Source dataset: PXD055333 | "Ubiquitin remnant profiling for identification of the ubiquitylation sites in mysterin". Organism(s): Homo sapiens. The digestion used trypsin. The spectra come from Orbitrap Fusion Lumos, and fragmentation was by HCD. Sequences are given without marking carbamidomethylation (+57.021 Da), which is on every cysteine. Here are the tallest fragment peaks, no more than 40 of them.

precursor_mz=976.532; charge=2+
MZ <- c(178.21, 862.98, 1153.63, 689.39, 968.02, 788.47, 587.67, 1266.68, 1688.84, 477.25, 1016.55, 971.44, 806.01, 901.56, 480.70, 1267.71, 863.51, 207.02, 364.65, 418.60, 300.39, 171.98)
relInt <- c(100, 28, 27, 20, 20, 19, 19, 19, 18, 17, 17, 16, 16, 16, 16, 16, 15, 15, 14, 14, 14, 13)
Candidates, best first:
1) LDK(gg)SQIHDIVLVGGSTR | good
Elemental formula: C83H142N26O28
Explained intensity: 29%
Cleavages seen: 6 of 16
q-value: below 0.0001
Protein match: Heat shock cognate 71 kDa protein (HSPA8, P11142)
Residues: 326-342
Taxon: Homo sapiens
Measured neutral mass: 1951.049 Da
Residues whose order the peaks leave open: L1-I6, L11-V12, G13-R17
Assigned peaks: 477.25: y(5), 689.39: y(7), 788.47: y(8), 901.56: y(9), 968.02: p-NH3++, 1016.55: y(10), 1153.63: y(11)